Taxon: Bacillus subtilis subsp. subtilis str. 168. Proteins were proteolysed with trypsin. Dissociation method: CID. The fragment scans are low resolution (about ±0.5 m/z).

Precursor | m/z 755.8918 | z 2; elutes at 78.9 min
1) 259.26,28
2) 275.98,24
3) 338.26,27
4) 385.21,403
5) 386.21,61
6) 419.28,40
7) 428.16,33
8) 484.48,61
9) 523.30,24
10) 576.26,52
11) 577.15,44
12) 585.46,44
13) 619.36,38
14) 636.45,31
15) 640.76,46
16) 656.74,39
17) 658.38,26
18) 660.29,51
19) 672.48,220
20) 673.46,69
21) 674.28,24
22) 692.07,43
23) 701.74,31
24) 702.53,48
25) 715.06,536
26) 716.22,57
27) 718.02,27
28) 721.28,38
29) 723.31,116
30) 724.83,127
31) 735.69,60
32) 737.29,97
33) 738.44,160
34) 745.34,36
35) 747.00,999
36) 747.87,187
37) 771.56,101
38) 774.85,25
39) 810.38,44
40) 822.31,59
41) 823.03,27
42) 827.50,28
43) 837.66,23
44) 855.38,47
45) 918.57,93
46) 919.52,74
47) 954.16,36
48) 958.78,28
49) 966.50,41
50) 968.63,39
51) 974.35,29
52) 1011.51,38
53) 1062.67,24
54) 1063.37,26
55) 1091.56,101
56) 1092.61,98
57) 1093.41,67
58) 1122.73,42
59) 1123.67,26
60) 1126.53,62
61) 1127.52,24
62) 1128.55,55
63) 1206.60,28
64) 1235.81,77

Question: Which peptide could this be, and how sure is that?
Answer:
#1 QM[+15.9949]LGM[+15.9949]FVSTVPLR [confident, 99%]

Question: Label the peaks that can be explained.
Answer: 385.21: y3, 484.48: y4, 585.46: y5, 672.48: y6, 771.56: y7, 918.57: y8, 1122.73: y10, 1235.81: y11, 1126.53: b10, 259.26: b2-NH3, 428.16: b4-H2O, 576.26: b5-NH3, 723.31: b6-NH3, 1206.60: b11-NH3, 747.00: precursor-H2O++, 386.21: y3 M+1, 673.46: y6 M+1, 1123.67: y10 M+1, 1127.52: b10 M+1

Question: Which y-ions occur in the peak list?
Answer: y3, y4, y5, y6, y7, y8, y10 and y11.

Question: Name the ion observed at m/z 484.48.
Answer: Identity of m/z 484.48: y4 - the last 4 residues (VPLR), charge 1+.

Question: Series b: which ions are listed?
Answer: b10.